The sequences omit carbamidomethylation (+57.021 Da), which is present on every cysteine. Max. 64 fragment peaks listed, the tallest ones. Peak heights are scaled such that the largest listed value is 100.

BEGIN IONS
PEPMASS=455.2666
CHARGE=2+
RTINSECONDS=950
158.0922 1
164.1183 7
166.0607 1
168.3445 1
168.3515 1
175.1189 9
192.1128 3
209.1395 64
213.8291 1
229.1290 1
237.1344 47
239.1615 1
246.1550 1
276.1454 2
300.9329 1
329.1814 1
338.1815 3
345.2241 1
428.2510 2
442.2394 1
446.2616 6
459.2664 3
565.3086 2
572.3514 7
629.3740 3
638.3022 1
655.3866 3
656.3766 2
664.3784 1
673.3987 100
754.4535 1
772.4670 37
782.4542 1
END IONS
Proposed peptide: HVTLNVAR
Certainty: 99%
Mods: none
Mass error: -0.6 ppm
Intensity explained: 92%
Bond coverage: 7 of 7
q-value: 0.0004
Measured neutral mass: 908.519 Da
Fragment assignments:
y1-NH3	158.0922
y1	175.1189
a2	209.1395
y2-NH3	229.1290
b2	237.1344
y2	246.1550
int. TLN	329.1814
b3	338.1815
y3	345.2241
int. VTLN	428.2510
y4-NH3	442.2394
prec-H2O²⁺	446.2616
y4	459.2664
b5	565.3086
y5	572.3514
y6-H2O	655.3866
y6-NH3	656.3766
b6	664.3784
y6	673.3987
y7-H2O	754.4535
y7	772.4670

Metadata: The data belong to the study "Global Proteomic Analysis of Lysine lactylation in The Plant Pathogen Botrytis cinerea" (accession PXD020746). Sample details: organism: Botrytis cinerea; strain: B05.10; material: mycelium; genotype: wild type; medium: YEPD; extract: anti-lactyllysine enriched tryptic peptides. The peptides result from digestion with trypsin. For these measurements the instrument was Q Exactive HF and fragmentation was done by HCD.